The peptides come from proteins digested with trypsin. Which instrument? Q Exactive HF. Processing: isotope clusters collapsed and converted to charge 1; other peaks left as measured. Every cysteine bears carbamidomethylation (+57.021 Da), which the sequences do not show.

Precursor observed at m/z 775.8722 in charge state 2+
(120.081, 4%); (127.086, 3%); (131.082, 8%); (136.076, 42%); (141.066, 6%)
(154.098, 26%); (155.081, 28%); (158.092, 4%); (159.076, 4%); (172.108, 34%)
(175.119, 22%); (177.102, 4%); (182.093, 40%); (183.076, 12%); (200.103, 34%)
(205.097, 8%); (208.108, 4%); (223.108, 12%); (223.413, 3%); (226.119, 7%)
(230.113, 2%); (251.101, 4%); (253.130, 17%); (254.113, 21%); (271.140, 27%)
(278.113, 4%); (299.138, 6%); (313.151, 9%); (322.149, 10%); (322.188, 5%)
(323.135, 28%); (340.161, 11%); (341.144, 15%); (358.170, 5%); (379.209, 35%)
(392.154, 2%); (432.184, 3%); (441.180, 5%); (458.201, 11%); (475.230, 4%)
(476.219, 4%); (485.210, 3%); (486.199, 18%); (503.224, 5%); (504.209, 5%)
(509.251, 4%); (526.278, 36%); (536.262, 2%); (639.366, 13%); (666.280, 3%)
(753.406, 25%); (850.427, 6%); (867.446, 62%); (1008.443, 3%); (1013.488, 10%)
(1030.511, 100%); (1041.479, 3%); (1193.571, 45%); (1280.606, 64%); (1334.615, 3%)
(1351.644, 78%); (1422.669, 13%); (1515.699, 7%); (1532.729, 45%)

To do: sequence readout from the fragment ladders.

The precursor has m/z 775.8722 and charge 2+, which gives a neutral mass of 1549.730 Da.

The y ions, taken from the C-terminus, build up from water plus a proton (19.018):
y1 175.119: +156.101 = R
y2 322.188: +147.069 = F
y3 379.209: +57.021 = G
y4 526.278: +147.069 = F
y5 639.366: +113.088 = L/I
y6 753.406: +114.040 = N
y7 867.446: +114.040 = N
y8 1030.511: +163.065 = Y
y9 1193.571: +163.060 = Y
y10 1280.606: +87.035 = S
y11 1351.644: +71.038 = A
y12 1422.669: +71.025 = A
From the end of the y ladder to the whole peptide (MH+): 128.07 = Q

b series (read from the N-terminus; start 1.007, a proton):
b2 200.103: +199.096 = possibly A + Q
b3 271.140: +71.037 = A
b4 358.170: +87.030 = S

The peptide QAASYYNNLFGFR is the match, with a theoretical mass of 1549.731 Da. Note that the steps do not separate L from I.

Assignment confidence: 0.99
Fragment matches:
120.081,immonium F
131.082,internal-AS-CO
136.076,immonium Y
141.066,internal-AS-H2O
158.092,y1-NH3
159.076,internal-AS
172.108,a2
175.119,y1
177.102,internal-FG-CO
182.093,b2-H2O
183.076,b2-NH3
200.103,b2
205.097,internal-FG
223.108,internal-SY-CO
230.113,internal-AAS
251.101,internal-SY
253.130,b3-H2O
254.113,b3-NH3
271.140,b3
278.113,internal-YN
322.188,y2
340.161,b4-H2O
341.144,b4-NH3
358.170,b4
379.209,y3
392.154,internal-YNN
441.180,internal-YYN
503.224,b5-H2O
504.209,b5-NH3
509.251,y4-NH3
526.278,y4
639.366,y5
753.406,y6
850.427,y7-NH3
867.446,y7
1008.443,b9-NH3
1013.488,y8-NH3
1030.511,y8
1193.571,y9
1280.606,y10
1334.615,y11-NH3
1351.644,y11
1422.669,y12